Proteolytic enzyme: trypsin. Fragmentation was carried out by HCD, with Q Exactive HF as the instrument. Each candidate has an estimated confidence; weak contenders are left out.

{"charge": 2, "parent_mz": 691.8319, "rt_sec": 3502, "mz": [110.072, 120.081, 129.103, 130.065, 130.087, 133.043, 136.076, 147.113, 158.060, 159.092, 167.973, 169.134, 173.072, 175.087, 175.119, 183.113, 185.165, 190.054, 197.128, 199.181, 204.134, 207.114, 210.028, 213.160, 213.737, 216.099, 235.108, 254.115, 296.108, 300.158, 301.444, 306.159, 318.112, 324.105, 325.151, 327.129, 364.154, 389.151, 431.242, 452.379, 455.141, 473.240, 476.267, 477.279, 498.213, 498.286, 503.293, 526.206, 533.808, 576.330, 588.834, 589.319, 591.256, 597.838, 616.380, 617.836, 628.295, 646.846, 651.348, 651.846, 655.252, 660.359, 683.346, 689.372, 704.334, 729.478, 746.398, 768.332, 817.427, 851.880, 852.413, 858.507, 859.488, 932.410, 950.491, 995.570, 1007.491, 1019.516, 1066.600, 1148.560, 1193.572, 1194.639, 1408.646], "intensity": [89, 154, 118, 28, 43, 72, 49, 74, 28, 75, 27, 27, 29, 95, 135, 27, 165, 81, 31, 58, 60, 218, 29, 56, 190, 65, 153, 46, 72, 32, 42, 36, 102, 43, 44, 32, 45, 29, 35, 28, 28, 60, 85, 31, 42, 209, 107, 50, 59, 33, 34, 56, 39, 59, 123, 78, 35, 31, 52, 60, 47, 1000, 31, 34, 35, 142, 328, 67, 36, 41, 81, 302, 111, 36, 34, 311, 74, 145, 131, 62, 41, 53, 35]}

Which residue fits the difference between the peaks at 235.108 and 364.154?
The match is glutamate (E): gap 129.046, residue mass 129.043.

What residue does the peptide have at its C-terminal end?
R = arginine.

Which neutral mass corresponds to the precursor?
1381.649 Da [(m/z − 1.00728) × 2].

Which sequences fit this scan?
SFEC(cam)IGNVGIMR
P(correct): 0.99

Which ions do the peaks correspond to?
  175.12 y(1)
  306.16 y(2)
  476.27 y(4)
  689.37 y(6)
  746.40 y(7)
  859.49 y(8)
  1019.52 y(9)
  1148.56 y(10)
  235.11 b(2)
  364.15 b(3)
  207.11 a(2)
  120.08 F immonium
  133.04 C(cam) immonium

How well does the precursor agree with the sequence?
Theoretical m/z = 691.8314, thus error = +0.7 ppm.

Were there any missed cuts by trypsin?
Missed sites: 0.